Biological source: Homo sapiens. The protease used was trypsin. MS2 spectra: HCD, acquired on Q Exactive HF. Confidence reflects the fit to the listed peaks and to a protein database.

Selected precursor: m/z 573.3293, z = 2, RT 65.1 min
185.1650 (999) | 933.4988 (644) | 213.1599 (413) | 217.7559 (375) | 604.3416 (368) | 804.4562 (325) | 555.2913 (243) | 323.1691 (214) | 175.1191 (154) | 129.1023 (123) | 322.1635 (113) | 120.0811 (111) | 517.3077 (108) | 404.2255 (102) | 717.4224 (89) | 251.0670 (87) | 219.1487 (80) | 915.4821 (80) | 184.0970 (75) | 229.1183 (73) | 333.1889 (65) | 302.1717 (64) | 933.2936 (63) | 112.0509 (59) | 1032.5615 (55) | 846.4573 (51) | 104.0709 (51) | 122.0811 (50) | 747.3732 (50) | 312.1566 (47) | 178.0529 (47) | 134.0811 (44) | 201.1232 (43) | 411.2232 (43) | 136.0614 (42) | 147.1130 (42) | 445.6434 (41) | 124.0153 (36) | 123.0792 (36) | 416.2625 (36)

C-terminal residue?
It is arginine (R).

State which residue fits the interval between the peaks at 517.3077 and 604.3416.
The spacing of 87.0339 matches serine (S), whose residue mass is 87.0320.

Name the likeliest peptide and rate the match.
LVESLSTQIR
Confidence: almost certain

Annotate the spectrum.
175.1191 -> y1, 185.1650 -> a2, 201.1232 -> internal SL, 213.1599 -> b2, 229.1183 -> internal VE, 302.1717 -> internal LST, 411.2232 -> b4-H2O, 416.2625 -> y3, 517.3077 -> y4, 604.3416 -> y5, 717.4224 -> y6, 804.4562 -> y7, 915.4821 -> y8-H2O, 933.4988 -> y8, 1032.5615 -> y9